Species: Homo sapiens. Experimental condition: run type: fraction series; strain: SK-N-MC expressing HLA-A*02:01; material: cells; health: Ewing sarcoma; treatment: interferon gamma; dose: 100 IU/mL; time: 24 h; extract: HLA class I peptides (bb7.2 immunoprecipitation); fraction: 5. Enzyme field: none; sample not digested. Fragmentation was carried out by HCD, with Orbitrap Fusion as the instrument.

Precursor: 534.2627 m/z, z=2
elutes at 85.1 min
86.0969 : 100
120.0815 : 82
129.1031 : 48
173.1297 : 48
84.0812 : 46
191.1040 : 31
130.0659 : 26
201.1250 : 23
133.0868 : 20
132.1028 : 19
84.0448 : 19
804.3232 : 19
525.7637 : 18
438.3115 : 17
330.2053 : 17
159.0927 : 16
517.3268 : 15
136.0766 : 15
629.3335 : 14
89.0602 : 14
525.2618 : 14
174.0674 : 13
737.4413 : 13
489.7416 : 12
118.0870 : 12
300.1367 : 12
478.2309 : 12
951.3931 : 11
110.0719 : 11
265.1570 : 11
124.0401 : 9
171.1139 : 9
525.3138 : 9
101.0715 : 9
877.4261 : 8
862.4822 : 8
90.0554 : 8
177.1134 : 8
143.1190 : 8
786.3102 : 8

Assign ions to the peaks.
Imm-Q-NH3 at 84.0448 | Imm-L/I at 86.0969 | y1 at 90.0554 | Imm-Q at 101.0715 | Imm-F at 120.0815 | Imm-W at 159.0927 | a2 at 173.1297 | y2 at 191.1040 | b2 at 201.1250 | y4 at 478.2309 | precursor-H2O++ at 525.2618 | b7 at 877.4261

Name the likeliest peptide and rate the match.
1) SIFNQTWTA | almost certain